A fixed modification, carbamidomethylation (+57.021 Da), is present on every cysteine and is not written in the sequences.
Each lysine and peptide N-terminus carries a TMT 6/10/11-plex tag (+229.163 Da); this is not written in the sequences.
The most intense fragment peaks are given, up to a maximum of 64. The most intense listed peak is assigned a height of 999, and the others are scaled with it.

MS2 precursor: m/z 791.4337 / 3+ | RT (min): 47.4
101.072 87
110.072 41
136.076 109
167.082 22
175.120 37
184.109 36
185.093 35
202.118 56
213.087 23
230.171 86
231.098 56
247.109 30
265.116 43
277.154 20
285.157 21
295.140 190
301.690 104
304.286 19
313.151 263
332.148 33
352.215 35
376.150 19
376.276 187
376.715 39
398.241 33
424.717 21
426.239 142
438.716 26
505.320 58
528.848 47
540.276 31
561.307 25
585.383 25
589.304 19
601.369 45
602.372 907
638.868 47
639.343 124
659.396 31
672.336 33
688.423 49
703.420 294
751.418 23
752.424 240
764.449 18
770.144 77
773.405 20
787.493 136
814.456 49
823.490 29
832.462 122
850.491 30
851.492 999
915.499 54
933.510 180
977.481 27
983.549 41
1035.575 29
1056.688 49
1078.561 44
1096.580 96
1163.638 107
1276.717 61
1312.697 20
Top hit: YM(+15.99)VLVPSQLYTETPEK (confidence 99%)
PTMs: oxidation on M2
Formula: C103[13C]8H176N20[15N]2O32S
Calculated monoisotopic mass: 2371.2751 Da
Error: +1.8 ppm
Backbone bonds with an ion: 13 of 15
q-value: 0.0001
Observed mass: 2371.279 Da
Identified fragments:
- 376.28: y1
- 505.32: y2
- 602.37: y3
- 301.69: y3(2+)
- 703.42: y4
- 352.22: y4(2+)
- 832.46: y5
- 933.51: y6
- 1096.58: y7
- 540.28: b2
- 639.34: b3
- 752.42: b4
- 851.49: b5
- 1035.58: b7
- 1163.64: b8
- 1276.72: b9
- 814.46: y5-H2O
- 915.50: y6-H2O
- 1078.56: y7-H2O
- 688.42: b4-CH4SO
- 787.49: b5-CH4SO
- 167.08: int. PS-H2O
- 185.09: int. PS
- 213.09: int. TE-H2O
- 231.10: int. TE
- 277.15: int. LY
- 295.14: int. PSQ-H2O
- 313.15: int. PSQ
- 332.15: int. TET
- 426.24: int. PSQL
- 589.30: int. PSQLY
- 101.07: imm Q
- 136.08: imm Y
- 230.17: cleaved tag

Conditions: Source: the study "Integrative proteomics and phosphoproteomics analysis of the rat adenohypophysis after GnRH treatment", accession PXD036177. The sample was taken from Rattus norvegicus. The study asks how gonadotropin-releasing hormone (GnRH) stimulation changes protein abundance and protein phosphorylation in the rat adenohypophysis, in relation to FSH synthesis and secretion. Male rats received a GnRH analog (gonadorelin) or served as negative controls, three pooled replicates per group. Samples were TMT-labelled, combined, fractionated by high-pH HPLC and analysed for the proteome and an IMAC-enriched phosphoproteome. Experimental condition: material: adenohypophysis; multiplexed conditions: negative control and GnRH (gonadorelin) treated. The proteins were cleaved with trypsin. Spectra were recorded on Q Exactive HF using HCD fragmentation.